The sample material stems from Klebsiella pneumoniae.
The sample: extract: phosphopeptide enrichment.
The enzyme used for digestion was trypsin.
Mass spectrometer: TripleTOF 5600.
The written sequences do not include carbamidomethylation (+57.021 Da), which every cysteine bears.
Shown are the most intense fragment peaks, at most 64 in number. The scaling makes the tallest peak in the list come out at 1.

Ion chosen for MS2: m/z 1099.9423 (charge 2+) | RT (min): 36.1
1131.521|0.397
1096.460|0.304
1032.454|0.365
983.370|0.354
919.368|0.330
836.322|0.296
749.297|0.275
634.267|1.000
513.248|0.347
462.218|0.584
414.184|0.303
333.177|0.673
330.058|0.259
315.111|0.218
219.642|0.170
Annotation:
- 315.111: int. PGC
- 333.177: y3+
- 414.184: int. PGCV
- 462.218: y4+
- 513.248: int. PGCVV
- 634.267: y6+
- 749.297: y7+
- 836.322: y8+
- 919.368: y9-CH4SO+
- 983.370: y9+
- 1032.454: y10-CH4SO+
- 1096.460: y10+
- 1131.521: y11-CH4SO+
Assignment: SGTDDDPGCVVIM[Oxidation]SN[Deamidated]GDEGEK, 0.90
PTMs: oxidation on M13 and deamidation on N15
Chemical formula: C85H135N23O41S2
Calculated mass: 2197.8627 Da
Mass error: +3.3 ppm
Matched intensity: 93%
Bonds covered: 7 of 20
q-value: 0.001
Stretches of unproven order: S1-V11, G16-D17, G19-K21